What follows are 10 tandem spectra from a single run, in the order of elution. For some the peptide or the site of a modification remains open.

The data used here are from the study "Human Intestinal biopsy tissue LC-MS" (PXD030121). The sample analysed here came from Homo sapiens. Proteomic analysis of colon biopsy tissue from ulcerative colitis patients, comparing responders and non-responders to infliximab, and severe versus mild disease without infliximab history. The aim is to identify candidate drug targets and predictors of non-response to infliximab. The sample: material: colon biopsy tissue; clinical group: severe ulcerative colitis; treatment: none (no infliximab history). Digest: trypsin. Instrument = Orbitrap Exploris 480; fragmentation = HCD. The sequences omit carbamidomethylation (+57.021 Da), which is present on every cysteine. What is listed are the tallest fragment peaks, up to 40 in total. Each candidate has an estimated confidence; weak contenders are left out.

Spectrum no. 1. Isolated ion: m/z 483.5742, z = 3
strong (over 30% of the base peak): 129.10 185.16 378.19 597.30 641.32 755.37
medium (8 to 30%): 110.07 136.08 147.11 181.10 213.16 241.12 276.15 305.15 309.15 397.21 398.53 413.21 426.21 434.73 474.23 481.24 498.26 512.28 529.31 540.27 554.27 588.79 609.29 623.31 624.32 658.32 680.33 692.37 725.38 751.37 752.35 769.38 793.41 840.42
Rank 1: TAT(-18.01)PQQAQEVHEK - 0.45; T(-18.01)ATPQQAQEVHEK - 0.45
The doubt is over which residue is modified.
Neutral mass: 1447.701 Da
Labelled peaks (first sequence): 147.11 = y_1 | 276.15 = y_2 | 413.21 = y_3 | 512.28 = y_4 | 641.32 = y_5 | 769.38 = y_6 | 840.42 = y_7 | 597.30 = y_10++ | 398.53 = y_10+++ | 426.21 = y_11+++ | 481.24 = b_5 | 609.29 = b_6 | 680.33 = b_7 | 129.10 = y_1-H2O | 623.31 = y_5-H2O | 751.37 = y_6-H2O | 752.35 = y_6-NH3 | 588.79 = y_10-NH3++ | 309.15 = internal T(-18.01)PQ | 110.07 = imm H

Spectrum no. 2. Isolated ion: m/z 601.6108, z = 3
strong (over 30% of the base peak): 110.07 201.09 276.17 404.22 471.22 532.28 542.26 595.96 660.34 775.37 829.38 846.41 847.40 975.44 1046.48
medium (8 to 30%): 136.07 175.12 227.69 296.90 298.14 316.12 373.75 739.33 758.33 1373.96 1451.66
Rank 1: QDVQASQAEADQQQTR - 0.99
Molecular formula: C70H115N25O31; Neutral mass: 1801.811 Da
Labelled peaks: 175.12 = y_1 | 276.17 = y_2 | 404.22 = y_3 | 532.28 = y_4 | 660.34 = y_5 | 775.37 = y_6 | 846.41 = y_7 | 975.44 = y_8 | 1046.48 = y_9 | 471.22 = b_4 | 542.26 = b_5 | 829.38 = y_7-NH3 | 739.33 = b_7-H2O | 201.09 = internal AE

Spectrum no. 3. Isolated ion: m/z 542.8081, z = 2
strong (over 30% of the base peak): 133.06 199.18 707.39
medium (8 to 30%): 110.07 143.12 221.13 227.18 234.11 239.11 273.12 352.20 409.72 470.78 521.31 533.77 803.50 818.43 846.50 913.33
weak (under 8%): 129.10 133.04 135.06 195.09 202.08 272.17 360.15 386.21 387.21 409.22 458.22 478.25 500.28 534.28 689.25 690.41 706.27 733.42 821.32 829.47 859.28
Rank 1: THISKGTLGK(+43.01) - 0.15; THISK(+43.01)GTLGK - 0.10
The doubt is over which residue is modified.
Neutral mass: 1083.602 Da
Labelled peaks (first sequence): 733.42 = y_7 | 846.50 = y_8 | 239.11 = b_2 | 352.20 = b_3 | 500.28 = y_5-H2O | 829.47 = y_8-NH3 | 707.39 = b_7-H2O | 110.07 = imm H

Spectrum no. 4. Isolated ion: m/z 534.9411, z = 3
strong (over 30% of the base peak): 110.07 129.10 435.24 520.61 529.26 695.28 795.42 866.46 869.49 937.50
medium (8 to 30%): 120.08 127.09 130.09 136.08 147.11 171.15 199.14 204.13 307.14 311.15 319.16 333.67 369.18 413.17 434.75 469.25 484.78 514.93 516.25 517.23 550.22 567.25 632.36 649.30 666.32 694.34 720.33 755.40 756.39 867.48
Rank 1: HEEK(+43.01)VAAYDKLEK - 0.75; (+43.01)-HEEKVAAYDKLEK - 0.10
The doubt is over which residue is modified.
Neutral mass: 1601.801 Da
Labelled peaks (first sequence): 147.11 = y_1 | 632.36 = y_5 | 795.42 = y_6 | 866.46 = y_7 | 937.50 = y_8 | 469.25 = y_8++ | 567.25 = b_4 | 666.32 = b_5 | 333.67 = b_5++ | 369.18 = b_6++ | 129.10 = y_1-H2O | 130.09 = y_1-NH3 | 550.22 = b_4-NH3 | 649.30 = b_5-NH3 | 720.33 = b_6-NH3 | 529.26 = prec-NH3+++ | 110.07 = imm H | 136.08 = imm Y

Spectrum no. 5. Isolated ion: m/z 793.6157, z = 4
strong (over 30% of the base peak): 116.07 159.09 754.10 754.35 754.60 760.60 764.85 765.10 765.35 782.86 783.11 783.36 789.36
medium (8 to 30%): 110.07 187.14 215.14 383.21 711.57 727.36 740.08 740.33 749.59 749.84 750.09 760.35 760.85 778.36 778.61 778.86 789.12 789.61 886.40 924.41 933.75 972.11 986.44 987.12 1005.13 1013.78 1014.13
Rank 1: LTWASHEK(+43.01)MHEGDEGPGHHHKPGLGEGTP - 0.15; LTWASHEKMHEGDEGPGHHHK(+43.01)PGLGEGTP - 0.15
The doubt is over which residue is modified.
Neutral mass: 3170.434 Da
Labelled peaks (first sequence): 116.07 = y_1 | 727.36 = y_8 | 924.41 = y_26+++ | 986.44 = y_27+++ | 740.08 = y_27++++ | 215.14 = b_2 | 383.21 = b_3-H2O | 187.14 = a_2 | 789.12 = prec-H2O++++ | 789.36 = prec-NH3++++ | 110.07 = imm H | 159.09 = imm W | 740.33 = y_27++++ 13C | 789.61 = prec-NH3++++ 13C

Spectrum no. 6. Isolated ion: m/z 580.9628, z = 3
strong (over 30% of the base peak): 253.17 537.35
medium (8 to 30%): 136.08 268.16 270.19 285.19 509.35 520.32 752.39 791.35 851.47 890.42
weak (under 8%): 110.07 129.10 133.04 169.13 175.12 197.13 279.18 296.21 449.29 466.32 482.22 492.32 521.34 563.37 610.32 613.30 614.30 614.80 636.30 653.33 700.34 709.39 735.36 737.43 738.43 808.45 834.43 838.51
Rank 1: KVVGCSCVVVK(+43.01)DYGK - 0.35
Neutral mass: 1739.867 Da
Labelled peaks: 482.22 = y_4 | 653.33 = y_5 | 752.39 = y_6 | 851.47 = y_7 | 791.35 = b_7 | 890.42 = b_8 | 129.10 = y_1-H2O | 636.30 = y_5-NH3 | 735.36 = y_6-NH3 | 834.43 = y_7-NH3 | 613.30 = b_6-H2O | 614.30 = b_6-NH3 | 133.04 = imm C(cam) | 136.08 = imm Y

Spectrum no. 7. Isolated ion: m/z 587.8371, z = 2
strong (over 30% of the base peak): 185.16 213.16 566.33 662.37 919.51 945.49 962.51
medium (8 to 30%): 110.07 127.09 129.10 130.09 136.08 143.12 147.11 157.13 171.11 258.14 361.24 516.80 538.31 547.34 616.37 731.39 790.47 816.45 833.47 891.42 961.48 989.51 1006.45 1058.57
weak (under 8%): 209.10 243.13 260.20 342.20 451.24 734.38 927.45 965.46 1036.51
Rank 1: VLEK(+43.01)DSVTLK - 0.90
Molecular formula: C51H91N13O18; Neutral mass: 1173.660 Da
Labelled peaks: 147.11 = y_1 | 260.20 = y_2 | 361.24 = y_3 | 547.34 = y_5 | 662.37 = y_6 | 833.47 = y_7 | 962.51 = y_8 | 538.31 = y_9++ | 213.16 = b_2 | 342.20 = b_3 | 129.10 = y_1-H2O | 130.09 = y_1-NH3 | 816.45 = y_7-NH3 | 945.49 = y_8-NH3 | 1058.57 = y_9-NH3 | 185.16 = a_2 | 243.13 = internal LE

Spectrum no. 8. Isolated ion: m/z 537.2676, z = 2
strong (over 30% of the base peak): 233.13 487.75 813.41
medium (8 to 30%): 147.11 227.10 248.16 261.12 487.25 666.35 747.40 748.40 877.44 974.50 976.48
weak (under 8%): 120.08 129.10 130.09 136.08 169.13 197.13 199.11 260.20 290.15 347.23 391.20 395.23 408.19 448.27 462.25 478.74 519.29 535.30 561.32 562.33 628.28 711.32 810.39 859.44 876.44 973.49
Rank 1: PYFMSSTLK - 0.99
Molecular formula: C50H76N10O14S; Neutral mass: 1072.521 Da
Labelled peaks: 147.11 = y_1 | 260.20 = y_2 | 448.27 = y_4 | 535.30 = y_5 | 666.35 = y_6 | 813.41 = y_7 | 976.48 = y_8 | 261.12 = b_2 | 408.19 = b_3 | 129.10 = y_1-H2O | 130.09 = y_1-NH3 | 233.13 = a_2 | 120.08 = imm F | 136.08 = imm Y

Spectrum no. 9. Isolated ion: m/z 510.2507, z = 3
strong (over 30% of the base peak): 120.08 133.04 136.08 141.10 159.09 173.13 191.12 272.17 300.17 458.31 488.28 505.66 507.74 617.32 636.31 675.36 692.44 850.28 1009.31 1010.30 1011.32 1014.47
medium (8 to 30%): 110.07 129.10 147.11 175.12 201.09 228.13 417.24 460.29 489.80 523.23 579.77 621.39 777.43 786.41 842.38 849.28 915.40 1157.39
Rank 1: SGGLTVVDMDHIER - 0.75
Neutral mass: 1527.730 Da
Labelled peaks: 175.12 = y_1 | 417.24 = y_3 | 915.40 = y_7 | 1014.47 = y_8 | 507.74 = y_8++ | 110.07 = imm H

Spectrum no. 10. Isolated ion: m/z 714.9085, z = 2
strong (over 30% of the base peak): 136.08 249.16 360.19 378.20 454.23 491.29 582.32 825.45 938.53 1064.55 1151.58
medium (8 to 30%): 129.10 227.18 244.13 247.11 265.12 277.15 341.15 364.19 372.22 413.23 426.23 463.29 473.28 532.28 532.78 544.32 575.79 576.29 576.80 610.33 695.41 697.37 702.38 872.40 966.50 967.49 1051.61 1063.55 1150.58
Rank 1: YTIIIPENLKPQ - 0.99
Molecular formula: C67H109N15O19; Neutral mass: 1427.802 Da
Labelled peaks: 244.13 = y_2 | 372.22 = y_3 | 825.45 = y_7 | 413.23 = y_7++ | 938.53 = y_8 | 1051.61 = y_9 | 265.12 = b_2 | 378.20 = b_3 | 491.29 = b_4 | 582.32 = y_5-NH3 | 247.11 = b_2-H2O | 360.19 = b_3-H2O | 473.28 = b_4-H2O | 463.29 = a_4 | 227.18 = internal II | 341.15 = internal PEN | 454.23 = internal IPEN | 136.08 = imm Y